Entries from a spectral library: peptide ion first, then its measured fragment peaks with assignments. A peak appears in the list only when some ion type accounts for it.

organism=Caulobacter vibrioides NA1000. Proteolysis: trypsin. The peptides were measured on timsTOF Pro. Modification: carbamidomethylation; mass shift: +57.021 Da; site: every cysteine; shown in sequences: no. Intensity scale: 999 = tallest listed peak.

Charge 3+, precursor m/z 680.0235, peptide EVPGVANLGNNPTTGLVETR
1809.945 [736] y_18
1792.926 [999] y_18-NH3
1183.594 [299] y_11-H2O
1065.532 [119] b_11
973.532 [366] y_9
837.439 [126] b_9
775.433 [691] y_7
686.373 [100] y_13++
674.382 [571] y_6
617.365 [106] y_5
552.310 [90] int PGVANL
504.275 [315] y_4
482.258 [178] b_5
439.231 [110] int PGVAN
405.209 [100] y_3
325.188 [100] int PGVA
Certainty: 0.99

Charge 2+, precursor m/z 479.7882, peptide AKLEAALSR
958.570 [323] precursor
887.531 [155] y_8
759.435 [999] y_7
742.416 [16] y_7-NH3
646.351 [739] y_6
628.333 [20] y_6-H2O
517.309 [334] y_5
446.273 [88] y_4
442.265 [58] b_4
375.232 [21] y_3
358.211 [19] y_3-NH3
313.222 [16] b_3
296.195 [16] b_3-NH3
295.213 [42] b_3-H2O
Certainty: 0.99